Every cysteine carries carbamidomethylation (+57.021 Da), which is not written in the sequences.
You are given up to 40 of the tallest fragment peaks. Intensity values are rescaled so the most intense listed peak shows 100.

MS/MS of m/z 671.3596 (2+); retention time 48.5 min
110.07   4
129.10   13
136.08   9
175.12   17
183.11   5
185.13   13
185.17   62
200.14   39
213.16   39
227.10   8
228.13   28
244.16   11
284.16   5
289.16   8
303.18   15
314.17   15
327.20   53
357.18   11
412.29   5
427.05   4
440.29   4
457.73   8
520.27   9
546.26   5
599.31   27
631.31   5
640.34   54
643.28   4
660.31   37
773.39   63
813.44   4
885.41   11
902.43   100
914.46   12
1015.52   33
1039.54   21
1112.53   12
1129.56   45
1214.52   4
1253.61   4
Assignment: VLNIEINNEQR
Confidence: confident, 99%
Modifications: none | Calculated monoisotopic mass: 1340.7048 Da | Precursor mass error: -0.1 ppm | Share of listed intensity explained: 73% | Protein: Transport and Golgi organization protein 11 (Tango11, Q961C9) | Observed mass: 1340.705 Da | Order taken from the database: V1-L2, N8-E9
Peak labels:
110.07   4 unassigned
129.10   13 unassigned
136.08   9 unassigned
175.12   17 y(1)
183.11   5 unassigned
185.13   13 unassigned
185.17   62 a(2)
200.14   39 int LN-CO
213.16   39 b(2)
227.10   8 unassigned
228.13   28 int LN
244.16   11 unassigned
284.16   5 unassigned
289.16   8 unassigned
303.18   15 y(2)
314.17   15 unassigned
327.20   53 b(3)
357.18   11 int NIE
412.29   5 a(4)
427.05   4 unassigned
440.29   4 b(4)
457.73   8 unassigned
520.27   9 unassigned
546.26   5 y(4)
599.31   27 unassigned
631.31   5 unassigned
640.34   54 unassigned
643.28   4 y(5)-NH3
660.31   37 y(5)
773.39   63 y(6)
813.44   4 unassigned
885.41   11 y(7)-NH3
902.43   100 y(7)
914.46   12 unassigned
1015.52   33 y(8)
1039.54   21 b(9)
1112.53   12 y(9)-NH3
1129.56   45 y(9)
1214.52   4 unassigned
1253.61   4 unassigned

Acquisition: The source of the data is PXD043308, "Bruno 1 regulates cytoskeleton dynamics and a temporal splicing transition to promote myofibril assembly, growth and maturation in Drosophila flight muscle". organism=Drosophila melanogaster. Experimental condition: material: flight muscle. Proteins were proteolysed with trypsin. Instrument: Q Exactive HF; fragmentation: HCD.